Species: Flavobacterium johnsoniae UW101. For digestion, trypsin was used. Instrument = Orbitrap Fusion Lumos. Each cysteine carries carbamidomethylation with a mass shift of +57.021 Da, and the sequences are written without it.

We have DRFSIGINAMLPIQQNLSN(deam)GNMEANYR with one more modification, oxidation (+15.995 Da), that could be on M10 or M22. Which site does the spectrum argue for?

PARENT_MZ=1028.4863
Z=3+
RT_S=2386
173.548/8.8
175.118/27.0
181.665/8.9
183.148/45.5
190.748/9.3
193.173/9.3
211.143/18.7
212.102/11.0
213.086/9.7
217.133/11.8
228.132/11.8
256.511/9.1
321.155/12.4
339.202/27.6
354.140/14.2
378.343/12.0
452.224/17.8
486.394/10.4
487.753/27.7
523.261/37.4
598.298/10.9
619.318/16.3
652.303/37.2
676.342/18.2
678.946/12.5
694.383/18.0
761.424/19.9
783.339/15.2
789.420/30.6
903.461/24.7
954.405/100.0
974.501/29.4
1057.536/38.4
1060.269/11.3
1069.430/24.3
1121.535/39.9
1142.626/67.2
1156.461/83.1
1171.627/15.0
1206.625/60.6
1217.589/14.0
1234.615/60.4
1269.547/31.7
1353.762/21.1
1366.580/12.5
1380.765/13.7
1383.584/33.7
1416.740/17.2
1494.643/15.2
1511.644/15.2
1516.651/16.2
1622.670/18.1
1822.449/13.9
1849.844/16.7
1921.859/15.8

For y8 at 954.405, y10 at 1156.461 and b11 at 1234.615, M10 gives a match and placement on M22 gives none. M10 is the modified position, so the peptide reads DRFSIGINAM(ox)LPIQQNLSN(deam)GNMEANYR.

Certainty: near certain
Assignments: 175.118 -> y1, 183.148 -> internal LP-CO, 211.143 -> internal LP, 228.132 -> internal IN, 321.155 -> y2-NH3, 339.202 -> internal PIQ, 452.224 -> y3, 487.753 -> b9++, 523.261 -> y4, 619.318 -> b5, 652.303 -> y5, 676.342 -> b6, 694.383 -> internal PIQQNL, 761.424 -> a7, 783.339 -> y6, 789.420 -> b7, 903.461 -> b8, 954.405 -> y8, 974.501 -> b9, 1057.536 -> b10-CH4SO, 1069.430 -> y9, 1121.535 -> b10, 1156.461 -> y10, 1206.625 -> a11, 1217.589 -> b11-NH3, 1234.615 -> b11, 1269.547 -> y11, 1383.584 -> y12, 1511.644 -> y13, 1622.670 -> y14-NH3, 1849.844 -> y16